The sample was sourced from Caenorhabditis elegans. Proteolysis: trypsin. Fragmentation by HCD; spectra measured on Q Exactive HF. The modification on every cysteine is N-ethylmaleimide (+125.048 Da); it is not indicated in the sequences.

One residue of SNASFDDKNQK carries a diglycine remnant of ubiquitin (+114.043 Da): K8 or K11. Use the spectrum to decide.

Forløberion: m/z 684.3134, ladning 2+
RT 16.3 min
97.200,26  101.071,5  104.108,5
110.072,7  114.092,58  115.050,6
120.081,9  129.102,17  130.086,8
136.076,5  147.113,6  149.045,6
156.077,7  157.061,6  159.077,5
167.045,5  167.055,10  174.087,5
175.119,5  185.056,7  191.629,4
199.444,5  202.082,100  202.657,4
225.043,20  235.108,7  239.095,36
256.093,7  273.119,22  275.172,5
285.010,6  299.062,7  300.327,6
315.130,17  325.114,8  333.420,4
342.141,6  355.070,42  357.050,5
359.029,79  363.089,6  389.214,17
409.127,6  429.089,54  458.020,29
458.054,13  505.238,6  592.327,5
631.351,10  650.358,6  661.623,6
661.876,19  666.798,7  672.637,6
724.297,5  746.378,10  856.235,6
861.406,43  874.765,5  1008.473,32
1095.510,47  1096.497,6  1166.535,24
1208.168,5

On the basis of y1 at 147.113 and y2 at 275.172, the site that fits is K8, not K11. The site of modification is K8; the peptide is SNASFDDK[GG]NQK.

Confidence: very strong
Peak annotations: 147.113 y1 +K; 275.172 y2 +Q; 389.214 y3 +N; 631.351 y4 +K[GG]; 746.378 y5 +D; 861.406 y6 +D; 1008.473 y7 +F; 1095.510 y8 +S; 1166.535 y9 +A; 202.082 b2 +SN; 273.119 b3 +A; 129.102 y1-H2O; 130.086 y1-NH3; 185.056 b2-NH3; 256.093 b3-NH3; 342.141 b4-H2O; 174.087 a2; 101.071 immonium Q; 120.081 immonium F